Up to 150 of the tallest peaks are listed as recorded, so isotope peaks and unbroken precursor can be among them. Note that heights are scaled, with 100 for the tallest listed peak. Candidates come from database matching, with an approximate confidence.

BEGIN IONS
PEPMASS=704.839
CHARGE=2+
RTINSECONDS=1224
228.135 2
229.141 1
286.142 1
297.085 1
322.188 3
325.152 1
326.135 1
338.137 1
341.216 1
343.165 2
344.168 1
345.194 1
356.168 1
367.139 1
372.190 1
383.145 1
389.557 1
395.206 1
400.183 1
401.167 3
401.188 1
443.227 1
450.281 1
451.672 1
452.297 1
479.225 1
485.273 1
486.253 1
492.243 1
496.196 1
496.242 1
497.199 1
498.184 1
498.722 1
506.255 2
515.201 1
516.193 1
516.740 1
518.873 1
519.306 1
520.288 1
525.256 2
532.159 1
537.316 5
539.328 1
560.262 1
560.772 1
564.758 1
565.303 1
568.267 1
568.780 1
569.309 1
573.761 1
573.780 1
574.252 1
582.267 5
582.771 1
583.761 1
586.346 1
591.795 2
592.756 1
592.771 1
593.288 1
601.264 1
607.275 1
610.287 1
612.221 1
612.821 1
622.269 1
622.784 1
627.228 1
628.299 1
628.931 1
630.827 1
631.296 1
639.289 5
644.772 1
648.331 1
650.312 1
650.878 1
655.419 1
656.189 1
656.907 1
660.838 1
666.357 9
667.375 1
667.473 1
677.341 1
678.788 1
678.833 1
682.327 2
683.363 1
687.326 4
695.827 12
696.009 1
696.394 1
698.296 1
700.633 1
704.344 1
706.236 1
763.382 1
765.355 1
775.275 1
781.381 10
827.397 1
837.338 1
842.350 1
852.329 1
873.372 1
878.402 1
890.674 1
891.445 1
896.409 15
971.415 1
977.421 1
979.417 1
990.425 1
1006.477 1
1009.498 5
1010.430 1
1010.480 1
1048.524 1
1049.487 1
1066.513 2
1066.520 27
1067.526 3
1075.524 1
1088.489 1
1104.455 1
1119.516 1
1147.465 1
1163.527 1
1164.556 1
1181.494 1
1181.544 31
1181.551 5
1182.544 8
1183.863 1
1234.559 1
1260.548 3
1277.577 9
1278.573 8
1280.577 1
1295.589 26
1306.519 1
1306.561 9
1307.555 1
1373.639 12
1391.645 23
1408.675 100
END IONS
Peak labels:
- y(2) +FR, 322.188
- y(3) +K, 450.281
- y(4) +S, 537.316
- y(5) +E, 666.357
- y(6) +D, 781.381
- y(7) +D, 896.409
- y(8) +L, 1009.498
- y(9) +G, 1066.513
- y(10) +N[Deamidated], 1181.544
- y(11) +N, 1295.589
- b(2) +LN, 228.135
- b(3) +N[Deamidated], 343.165
- b(4) +G, 400.183
- b(6) +LD, 628.299
- b(11), 1234.559
- y(4)-H2O, 519.306
- y(4)-NH3, 520.288
- y(6)-H2O, 763.382
- y(7)-H2O, 878.402
- y(9)-NH3, 1049.487
- y(9)-NH3++, 525.256
- y(10)-H2O, 1163.527
- y(10)-H2O++, 582.267
- y(11)-H2O, 1277.577
- y(11)-H2O++, 639.289
- b(3)-H2O, 325.152
- b(3)-NH3, 326.135
- b(5)-NH3, 496.242
- b(6)-H2O, 610.287
- a(4), 372.190
- p-H2O++, 695.827
- p, 1408.675
- internal N[Deamidated]GL, 286.142
- internal N[Deamidated]GLD, 401.167
- internal ESKF, 492.243
- b(3) iso1, 344.168
- y(10)-H2O++ iso1, 582.771
- y(10) iso1, 1182.544
- y(11)-H2O iso1, 1278.573
Assignment: LNN[Deamidated]GLDDESKFR
Estimated probability: 99%
Chemical formula: C59H93N17O23
Calculated mass: 1407.6630 Da
Bonds covered: 11 of 11
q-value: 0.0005
Species: Brucella abortus
Neutral mass: 1407.663 Da

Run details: Source species: Brucella abortus. The study characterises Mpc, a lipid transport complex with homology to the Mla and Pqi systems, in Brucella abortus, looking at its roles in envelope stress tolerance, macrophage survival and outer membrane vesicle lipid composition. This proteomics dataset is a Strep-tag pull-down of MpcA from a strain carrying chromosomal MpcA-StrepTag, used to identify its interaction partners. Sample conditions: material: cell lysate; extract: Strep-tag affinity pull-down of MpcA (MagStrep XT beads). Cleavage enzyme: trypsin. Data acquired on timsTOF Pro.